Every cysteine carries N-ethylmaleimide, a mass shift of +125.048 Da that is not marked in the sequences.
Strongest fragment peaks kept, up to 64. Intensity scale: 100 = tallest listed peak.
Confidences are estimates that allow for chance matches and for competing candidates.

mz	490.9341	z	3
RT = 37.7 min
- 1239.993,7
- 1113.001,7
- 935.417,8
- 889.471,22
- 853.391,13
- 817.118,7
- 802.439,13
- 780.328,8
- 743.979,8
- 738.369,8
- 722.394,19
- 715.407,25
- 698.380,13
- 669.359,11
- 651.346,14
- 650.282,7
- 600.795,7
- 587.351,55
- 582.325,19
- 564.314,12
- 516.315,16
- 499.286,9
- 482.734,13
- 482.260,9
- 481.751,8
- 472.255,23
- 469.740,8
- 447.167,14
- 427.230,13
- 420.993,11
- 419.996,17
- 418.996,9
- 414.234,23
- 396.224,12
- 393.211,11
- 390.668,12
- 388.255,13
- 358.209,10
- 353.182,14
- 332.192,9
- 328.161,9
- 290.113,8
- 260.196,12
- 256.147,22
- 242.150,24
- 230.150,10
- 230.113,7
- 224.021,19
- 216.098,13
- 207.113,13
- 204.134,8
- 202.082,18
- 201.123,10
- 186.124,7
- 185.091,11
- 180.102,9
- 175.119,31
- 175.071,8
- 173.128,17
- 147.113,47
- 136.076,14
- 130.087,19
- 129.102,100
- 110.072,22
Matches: {"KTPSPASSQAQQLK": "very high, 99%"}
Modified residues: none
Monoisotopic mass: 1469.7838 Da
Error: -2.3 ppm
Matched intensity: 57%
Bond coverage: 11 of 13
Source protein: non-specific serine/threonine protein kinase (Ire1, A8JR46)
Position in protein: 978-991
Measured neutral mass: 1469.780 Da
Order not fixed by the main ion series: K1-T2, P3-S4
Annotation: 129.102 y1-H2O, 130.087 y1-NH3, 147.113 y1, 175.071 int. SS, 185.091 int. PS, 216.098 int. SQ, 230.150 b2, 242.150 int. QL, 256.147 b5++, 260.196 y2, 328.161 int. QAQ, 353.182 int. PSPA, 358.209 y6++, 388.255 y3, 393.211 y7-NH3++, 396.224 b4-H2O, 414.234 b4, 499.286 y4-NH3, 516.315 y4, 564.314 b6-H2O, 582.325 b6, 587.351 y5, 651.346 b7-H2O, 669.359 b7, 698.380 y6-NH3, 715.407 y6, 802.439 y7, 889.471 y8

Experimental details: The origin of the sample is Drosophila melanogaster. The study asks how the E3 ubiquitin ligase Hakai contributes to the m6A mRNA methyltransferase complex in Drosophila S2R+ cells. Proteome analyses compared Hakai-depleted cells with lacZ dsRNA control cells using SILAC forward and reverse label swaps, and label-free proteomes were acquired for control knockdowns. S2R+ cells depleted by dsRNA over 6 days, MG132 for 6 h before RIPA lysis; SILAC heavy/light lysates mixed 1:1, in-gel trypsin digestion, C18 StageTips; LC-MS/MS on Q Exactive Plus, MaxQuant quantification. Experimental condition: strain: S2R+; material: cells; genotype: control knockdown (lacZ dsRNA). Digest: trypsin. Instrument: Q Exactive Plus, HCD.